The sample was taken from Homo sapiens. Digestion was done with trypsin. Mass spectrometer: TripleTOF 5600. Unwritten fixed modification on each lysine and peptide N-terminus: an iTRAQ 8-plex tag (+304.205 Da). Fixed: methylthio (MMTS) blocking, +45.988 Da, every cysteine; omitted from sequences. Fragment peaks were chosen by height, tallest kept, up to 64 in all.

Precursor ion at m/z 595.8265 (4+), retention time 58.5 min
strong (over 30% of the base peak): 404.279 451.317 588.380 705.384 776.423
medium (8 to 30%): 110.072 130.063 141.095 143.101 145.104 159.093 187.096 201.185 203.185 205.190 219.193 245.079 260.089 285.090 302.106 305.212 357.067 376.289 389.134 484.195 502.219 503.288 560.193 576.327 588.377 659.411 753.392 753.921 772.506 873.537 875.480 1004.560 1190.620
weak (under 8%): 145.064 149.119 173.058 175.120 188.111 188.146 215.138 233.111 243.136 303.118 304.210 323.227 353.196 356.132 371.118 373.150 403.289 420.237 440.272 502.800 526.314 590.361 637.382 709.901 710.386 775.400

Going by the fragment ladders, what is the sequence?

The uncharged mass of the precursor at m/z 595.8265 (4+) is 2379.277 Da.

y series, reading in from the C-terminus, initial value water plus a proton (19.018):
y1 451.317: +432.299 = K(+304.21)
y2 588.377: +137.060 = H
y3 659.411: +71.034 = A
y4 772.506: +113.095 = L/I
y5 873.537: +101.031 = T
How far from the last y ion to MH+? 1506.75 = a gap that this step does not resolve

b series from the N-terminal end, starting value H+ (1.007):
b1 404.279: +403.272 = V with the terminal +304.21
b2 590.361: +186.082 = W
b3 705.384: +115.023 = D
b4 776.423: +71.039 = A
b5 875.480: +99.057 = V

The complement of y 873.537 lies 632.27 from b 875.480: a gap that this step does not resolve

Result: VWDAV[632.27 Da]TLAHK, incomplete where a mass is shown. I and L are not distinguished.

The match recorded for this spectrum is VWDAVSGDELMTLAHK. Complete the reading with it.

SGDELM accounts for the 632.27 gap (calc. 632.248).
Its calculated mass is 2379.272 Da, and the precursor gives 2379.277.

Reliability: firm
What each peak is:
| m/z | ion |
|---|---|
| 404.279 | b1 |
| 705.384 | b3 |
| 776.423 | b4 |
| 451.317 | y1 |
| 659.411 | y3 |
| 305.212 | intact tag |
| 753.392 | y11++ |
| 159.093 | W immonium |
| 873.537 | y5 |
| 376.289 | a1 |
| 875.480 | b5 |
| 110.072 | H immonium |
| 588.377 | y2 |
| 772.506 | y4 |
| 590.361 | b2 |
| 215.138 | internal TL |
| 373.150 | internal WDA |
| 502.800 | y6++ |